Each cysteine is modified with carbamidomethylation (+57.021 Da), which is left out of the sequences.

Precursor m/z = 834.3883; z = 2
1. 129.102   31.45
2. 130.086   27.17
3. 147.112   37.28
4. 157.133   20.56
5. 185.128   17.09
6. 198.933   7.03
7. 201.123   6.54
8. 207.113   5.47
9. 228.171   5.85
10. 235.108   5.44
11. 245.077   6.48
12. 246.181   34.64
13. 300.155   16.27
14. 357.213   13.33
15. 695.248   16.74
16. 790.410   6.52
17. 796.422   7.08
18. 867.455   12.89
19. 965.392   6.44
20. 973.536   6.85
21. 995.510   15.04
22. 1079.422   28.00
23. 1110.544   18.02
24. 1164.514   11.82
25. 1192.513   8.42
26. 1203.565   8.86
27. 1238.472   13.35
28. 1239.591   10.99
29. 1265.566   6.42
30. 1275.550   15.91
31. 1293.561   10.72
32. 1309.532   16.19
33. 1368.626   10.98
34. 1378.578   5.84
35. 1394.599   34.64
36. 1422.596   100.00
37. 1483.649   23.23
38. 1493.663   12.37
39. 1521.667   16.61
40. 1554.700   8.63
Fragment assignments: y1 = 147.112 | y2 = 246.181 | y9 = 973.536 | y10 = 1110.544 | y11 = 1239.591 | y12 = 1368.626 | y13 = 1483.649 | y14 = 1554.700 | b2 = 185.128 | b3 = 300.155 | b6 = 695.248 | b9 = 965.392 | b10 = 1079.422 | b11 = 1192.513 | b12 = 1293.561 | b13 = 1422.596 | b14 = 1521.667 | y1-H2O = 129.102 | y1-NH3 = 130.086 | y2-H2O = 228.171 | y3-H2O = 357.213 | b12-H2O = 1275.550 | a2 = 157.133 | a11 = 1164.514 | a12 = 1265.566 | a13 = 1394.599 | a14 = 1493.663 | int DE = 245.077
Rank 1: LADEEDQAANLTEVK, carrying a sodium ion in place of a proton (+21.982 Da) at an undetermined site
Certainty: very likely
Measured neutral mass: 1666.762 Da

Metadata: The material is from Schistosoma mansoni. Conditions of this sample: material: esophageal fragment of adult worm; time: adult, 45 days after mouse infection. The peptides result from digestion with trypsin. Data were collected on Q Exactive HF.